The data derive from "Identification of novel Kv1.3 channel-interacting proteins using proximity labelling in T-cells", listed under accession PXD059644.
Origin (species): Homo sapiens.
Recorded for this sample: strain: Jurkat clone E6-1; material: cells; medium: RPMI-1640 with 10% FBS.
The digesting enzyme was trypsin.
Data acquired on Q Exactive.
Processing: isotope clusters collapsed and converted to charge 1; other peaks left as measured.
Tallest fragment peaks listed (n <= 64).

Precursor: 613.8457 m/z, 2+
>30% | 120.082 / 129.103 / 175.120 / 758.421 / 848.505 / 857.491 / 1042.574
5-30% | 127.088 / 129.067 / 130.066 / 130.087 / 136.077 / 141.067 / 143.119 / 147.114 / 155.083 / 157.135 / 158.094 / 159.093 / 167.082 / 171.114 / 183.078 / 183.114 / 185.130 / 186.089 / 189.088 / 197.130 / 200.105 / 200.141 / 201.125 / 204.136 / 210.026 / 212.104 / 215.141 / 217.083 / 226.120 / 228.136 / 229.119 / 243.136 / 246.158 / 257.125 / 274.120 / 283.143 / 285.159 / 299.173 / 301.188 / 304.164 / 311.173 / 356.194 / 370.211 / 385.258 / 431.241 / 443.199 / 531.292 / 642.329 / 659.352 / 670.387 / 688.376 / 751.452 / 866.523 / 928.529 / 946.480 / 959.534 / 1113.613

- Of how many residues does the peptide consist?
  Residue count: 11.

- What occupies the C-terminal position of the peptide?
  R (arginine).

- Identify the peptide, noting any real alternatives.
  1) IANAVVQNLER (near certain, 99%)

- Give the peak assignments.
  143.119 int AV-CO | 157.135 a2 | 158.094 y1-NH3 | 171.114 int AV | 175.120 y1 | 185.130 b2 | 186.089 int AN | 200.141 int VQ-CO | 215.141 int LE-CO | 228.136 int VQ | 243.136 int LE | 257.125 int ANA | 285.159 int NAV | 299.173 b3 | 304.164 y2 | 356.194 int QNL | 370.211 b4 | 531.292 y4 | 642.329 y5-NH3 | 659.352 y5 | 758.421 y6 | 857.491 y7 | 928.529 y8 | 1042.574 y9 | 1113.613 y10

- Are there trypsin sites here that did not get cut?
  No site was missed.

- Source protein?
  Serine/threonine-protein phosphatase 6 regulatory subunit 2 (PPP6R2, O75170), residues 483 to 493.